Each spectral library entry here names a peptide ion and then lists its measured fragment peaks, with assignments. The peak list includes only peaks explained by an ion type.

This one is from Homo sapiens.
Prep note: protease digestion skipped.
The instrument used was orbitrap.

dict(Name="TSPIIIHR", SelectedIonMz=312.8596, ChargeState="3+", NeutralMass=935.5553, mz_values=np.array([70.066,74.061,86.097,110.072,112.087,156.593,157.097,161.092,167.083,171.076,175.119,183.150,185.092,189.087,199.181,211.144,213.134,227.175,251.150,268.130,280.167,294.169,295.154,298.178,324.228,364.235,408.237,425.263,521.322,538.347,651.430,748.482]), intensity_values=np.array([686,325,350,50,13,19,54,506,20,13,237,585,45,207,69,252,21,20,17,10,13,22,61,25,56,23,26,399,44,1000,426,467]), ion=["imm. P","a1","imm. L/I","imm. H","imm. R-NH3","y2++","internal-SP-CO","a2","internal-SP-H2O","b2-H2O","y1","internal-PI-CO","internal-SP","b2","internal-II-CO","internal-PI","y3++","internal-II","internal-IH","b3-H2O","internal-SPI-H2O","y2-H2O","y2-NH3","internal-SPI","internal-PII","internal-IIH","y3-NH3","y3","y4-NH3","y4","y5","y6"])
Assignment confidence: high, 99%

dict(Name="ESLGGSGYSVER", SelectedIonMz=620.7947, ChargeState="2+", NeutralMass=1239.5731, mz_values=np.array([86.097,102.056,136.076,143.118,171.113,173.129,175.120,187.108,189.088,199.072,201.124,217.082,228.134,304.163,312.156,369.177,403.232,418.699,426.199,447.212,490.263,512.759,653.323,710.348,797.375,836.384,854.401,893.408,911.421,1024.510,1111.541]), intensity_values=np.array([437,62,56,13,32,45,131,23,77,150,50,118,16,56,124,55,29,20,32,32,181,18,101,326,231,14,366,77,1000,173,12]), ion=["imm. L/I","a1","imm. Y","internal-LG-CO","internal-LG","internal-SL-CO","y1","internal-SV","a2","b2-H2O","internal-SL","b2","internal-LGG","y2","b3-H2O","b4-H2O","y3","y8-H2O++","b5-H2O","y9-H2O++","y4","y10++","y5","y6","y7","y8-H2O","y8","y9-H2O","y9","y10","y11"])
Assignment confidence: high, 99%

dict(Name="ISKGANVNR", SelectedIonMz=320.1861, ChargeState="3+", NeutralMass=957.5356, mz_values=np.array([72.082,84.081,86.097,87.056,112.087,173.129,175.120,201.124,214.119,216.135,272.136,285.158,289.162,314.183,371.205,388.236,414.229,414.719,457.278,485.247,502.272,573.308,613.307,630.331,758.429,845.460]), intensity_values=np.array([83,136,933,14,12,47,80,45,17,122,40,13,108,10,44,74,19,28,14,19,68,72,68,1000,166,347]), ion=["imm. V","imm. K-NH3","imm. L/I","imm. N","imm. R-NH3","a2","y1","b2","internal-NV","internal-SK","y2-NH3","internal-ANV","y2","prec-H2O+++","y3-NH3","y3","y8-H2O++","y8-NH3++","b5","y4-NH3","y4","y5","y6-NH3","y6","y7","y8"])
Assignment confidence: high, 99%

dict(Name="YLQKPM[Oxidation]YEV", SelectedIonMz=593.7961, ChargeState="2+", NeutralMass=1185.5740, mz_values=np.array([84.044,84.082,86.097,101.072,102.055,118.087,136.076,229.118,242.150,245.096,249.160,277.155,293.113,405.215,408.160,536.254,537.200,590.283,636.267,654.282,718.378,764.373,782.378,846.439,892.425,893.409,910.435,912.465,940.456,1023.522]), intensity_values=np.array([63,30,218,127,64,91,1000,138,27,129,870,187,42,42,71,23,155,91,42,370,81,24,153,37,78,133,127,33,54,54]), ion=["imm. E-H2O","imm. K-NH3","imm. L/I","imm. Q","imm. E","y1","imm. Y","y2-H2O","internal-LQ","internal-PM[Oxidation]","a2","b2","internal-YE","b3","internal-PM[Oxidation]Y","internal-KPM[Oxidation]Y","internal-PM[Oxidation]YE","y5-CH4SO","y5-H2O","y5","y6-CH4SO","y6-H2O","y6","y7-CH4SO","y7-H2O","y7-NH3","y7","a7","b7","y8"])
Assignment confidence: high, 99%

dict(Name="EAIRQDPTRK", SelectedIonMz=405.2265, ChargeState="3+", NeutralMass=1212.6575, mz_values=np.array([84.044,84.082,86.097,88.040,101.071,102.055,112.087,129.103,173.092,183.078,242.156,296.161,303.214,355.208,386.250,400.194,450.755,452.262,469.288,483.305,484.291,501.318,513.282,580.322,616.343,695.347,713.357,883.477,995.570,1013.593,1084.627]), intensity_values=np.array([100,45,227,18,50,45,32,57,48,41,35,22,28,24,25,96,87,142,53,18,23,1000,40,52,13,380,52,59,17,157,92]), ion=["imm. E-H2O","imm. K-NH3","imm. L/I","imm. D","imm. Q","a1","imm. R-NH3","y1-H2O","a2","b2-H2O","y4-H2O++","b3-H2O","y2","internal-PTR","y3-H2O","internal-RQD","y7++","b4-H2O","internal-AIRQ","y4-H2O","y4-NH3","y4","internal-IRQD","b5-H2O","y5","b6-H2O","b6","y7-NH3","y8-H2O","y8","y9"])
Assignment confidence: high, 99%